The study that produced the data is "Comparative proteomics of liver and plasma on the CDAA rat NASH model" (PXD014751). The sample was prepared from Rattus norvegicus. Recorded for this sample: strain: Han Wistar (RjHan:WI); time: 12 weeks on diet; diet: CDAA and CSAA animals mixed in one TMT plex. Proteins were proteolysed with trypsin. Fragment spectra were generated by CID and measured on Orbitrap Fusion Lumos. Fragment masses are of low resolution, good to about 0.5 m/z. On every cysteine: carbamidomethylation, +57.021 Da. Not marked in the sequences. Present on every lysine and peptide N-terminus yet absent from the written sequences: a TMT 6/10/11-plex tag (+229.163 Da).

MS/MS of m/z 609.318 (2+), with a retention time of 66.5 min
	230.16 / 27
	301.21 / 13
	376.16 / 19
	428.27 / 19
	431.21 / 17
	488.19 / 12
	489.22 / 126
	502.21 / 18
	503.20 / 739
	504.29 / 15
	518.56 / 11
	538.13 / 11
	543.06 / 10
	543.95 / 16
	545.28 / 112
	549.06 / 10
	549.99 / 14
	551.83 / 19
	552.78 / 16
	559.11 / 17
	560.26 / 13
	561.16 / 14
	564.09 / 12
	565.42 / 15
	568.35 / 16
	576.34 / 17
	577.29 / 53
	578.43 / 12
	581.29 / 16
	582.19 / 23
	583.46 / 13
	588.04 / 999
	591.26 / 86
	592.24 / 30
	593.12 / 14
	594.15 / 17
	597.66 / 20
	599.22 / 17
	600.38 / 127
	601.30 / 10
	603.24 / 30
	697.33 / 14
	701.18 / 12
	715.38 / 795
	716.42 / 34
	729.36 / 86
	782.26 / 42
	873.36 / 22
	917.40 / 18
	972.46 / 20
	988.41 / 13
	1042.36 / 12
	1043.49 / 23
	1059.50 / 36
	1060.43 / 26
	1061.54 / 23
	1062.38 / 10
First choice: ASDPESGVAR
Est. probability: 99%
Alternative assignments: none found
PTMs: only the fixed ones; Theoretical neutral mass: 1216.6251 Da; Protein match: Probable ATP-dependent RNA helicase DDX56 (Ddx56, A0A0G2K0E0); Location: 338-347; Precursor neutral mass: 1216.621 Da
Explained peaks: 489.22 [y(5)]; 503.20 [b(3)]; 504.29 [b(3) iso1]; 582.19 [b(4)-H2O]; 715.38 [y(7)]; 716.42 [y(7) iso1]; 729.36 [b(5)]; 873.36 [b(7)]; 972.46 [b(8)]; 1043.49 [b(9)]